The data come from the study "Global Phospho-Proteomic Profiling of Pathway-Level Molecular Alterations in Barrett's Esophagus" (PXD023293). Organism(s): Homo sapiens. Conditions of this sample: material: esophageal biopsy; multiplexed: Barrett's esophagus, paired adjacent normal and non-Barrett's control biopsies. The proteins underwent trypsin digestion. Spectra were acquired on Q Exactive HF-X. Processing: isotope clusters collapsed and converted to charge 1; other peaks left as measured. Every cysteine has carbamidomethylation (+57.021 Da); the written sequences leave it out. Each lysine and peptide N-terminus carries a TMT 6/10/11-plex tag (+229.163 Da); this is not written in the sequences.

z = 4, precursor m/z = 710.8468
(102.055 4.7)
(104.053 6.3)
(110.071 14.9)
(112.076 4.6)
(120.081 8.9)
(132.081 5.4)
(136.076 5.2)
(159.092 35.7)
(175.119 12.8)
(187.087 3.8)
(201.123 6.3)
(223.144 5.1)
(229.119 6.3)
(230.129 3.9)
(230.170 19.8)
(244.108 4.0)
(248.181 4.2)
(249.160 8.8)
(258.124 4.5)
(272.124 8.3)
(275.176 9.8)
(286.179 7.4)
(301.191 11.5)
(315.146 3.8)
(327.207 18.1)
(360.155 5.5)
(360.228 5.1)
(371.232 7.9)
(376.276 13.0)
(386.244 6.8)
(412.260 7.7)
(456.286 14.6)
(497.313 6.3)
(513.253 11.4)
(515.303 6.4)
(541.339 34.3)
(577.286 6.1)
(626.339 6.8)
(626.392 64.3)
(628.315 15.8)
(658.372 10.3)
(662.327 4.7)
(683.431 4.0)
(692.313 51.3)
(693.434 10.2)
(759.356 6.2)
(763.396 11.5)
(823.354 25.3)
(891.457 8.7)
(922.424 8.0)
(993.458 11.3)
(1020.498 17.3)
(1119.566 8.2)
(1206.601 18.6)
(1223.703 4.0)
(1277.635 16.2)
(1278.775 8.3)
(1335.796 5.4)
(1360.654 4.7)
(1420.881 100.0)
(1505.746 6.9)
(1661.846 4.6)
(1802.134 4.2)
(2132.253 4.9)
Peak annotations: 175.119 [y1 +R], 513.253 [y4 +NSH], 626.339 [y5 +I], 763.396 [y6 +H], 891.457 [y7 +Q], 1020.498 [y8 +E], 1119.566 [y9 +V], 1206.601 [y10 +S], 1277.635 [y11 +A], 1505.746 [y13 +DL], 1661.846 [y15 +GV], 577.286 [b3 +AEM(+15.99)], 692.313 [b4 +D], 823.354 [b5 +M], 922.424 [b6 +V], 993.458 [b7 +A], 628.315 [b4-CH4SO], 759.356 [b5-CH4SO], 272.124 [int. GVD], 315.146 [int. AWG], 371.232 [int. LASV], 102.055 [imm E], 104.053 [imm M], 110.071 [imm H], 159.092 [imm W], 230.170 [whole tag]
Call: AEM(+15.99)DMVAWGVDLASVEQHINSHR
Match probability: 99%
Theoretical neutral mass: 2839.3584 Da | Precursor mass error: -0.1 ppm | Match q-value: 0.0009 | Protein: Desmoplakin (DSP, P15924) | Position in protein: 200-222 | Species: Homo sapiens | Stretches of unproven order: A1-M3, G9-V10, D11-L12, N20-H22